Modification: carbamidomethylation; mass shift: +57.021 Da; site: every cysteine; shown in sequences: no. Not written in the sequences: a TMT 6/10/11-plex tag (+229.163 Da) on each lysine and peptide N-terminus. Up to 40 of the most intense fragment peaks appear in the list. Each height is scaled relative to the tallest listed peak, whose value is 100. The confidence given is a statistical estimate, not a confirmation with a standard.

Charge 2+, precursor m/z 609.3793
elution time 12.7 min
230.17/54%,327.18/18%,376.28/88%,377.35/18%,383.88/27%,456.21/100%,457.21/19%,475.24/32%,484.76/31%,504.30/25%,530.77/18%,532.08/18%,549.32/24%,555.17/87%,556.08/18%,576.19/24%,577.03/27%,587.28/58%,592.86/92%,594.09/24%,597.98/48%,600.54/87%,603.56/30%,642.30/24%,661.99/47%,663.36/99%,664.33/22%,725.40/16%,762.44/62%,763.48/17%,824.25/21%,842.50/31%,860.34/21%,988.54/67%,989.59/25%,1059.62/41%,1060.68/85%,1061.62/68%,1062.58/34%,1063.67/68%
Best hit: PEVSTVK, confident, 99%
Formula: C49[13C]8H98N10[15N]2O16
Calculated mass: 1216.7433 Da
Precursor error: +0.6 ppm
Share of listed intensity explained: 46%
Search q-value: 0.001
Organism: Homo sapiens
Neutral mass: 1216.744 Da
Order taken from the database: none
Annotated peaks:
m/z 456.21: b2
m/z 663.36: y4
m/z 376.28: y1
m/z 600.54: prec-H2O^2
m/z 555.17: b3
m/z 762.44: y5
m/z 475.24: y2
m/z 842.50: b6
m/z 642.30: b4
m/z 576.19: y3
m/z 664.33: y4 iso1
m/z 824.25: b6-H2O
m/z 457.21: b2 iso1
m/z 556.08: b3 iso1
m/z 327.18: b1
m/z 377.35: y1 iso1
m/z 763.48: y5 iso1
m/z 725.40: b5-H2O

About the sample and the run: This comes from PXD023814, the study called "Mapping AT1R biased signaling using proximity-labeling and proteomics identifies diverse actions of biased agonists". The sample was prepared from Homo sapiens. The sample: material: cells (streptavidin-enriched proximity-labeled proteins); genotype: doxycycline-inducible AT1R-APEX overexpression; extract: biotin-streptavidin enrichment; method: TMT multiplexed labeling, Orbitrap. Proteins were cut into peptides with trypsin. The spectra were recorded with CID fragmentation. Fragment tolerance: 0.5 m/z.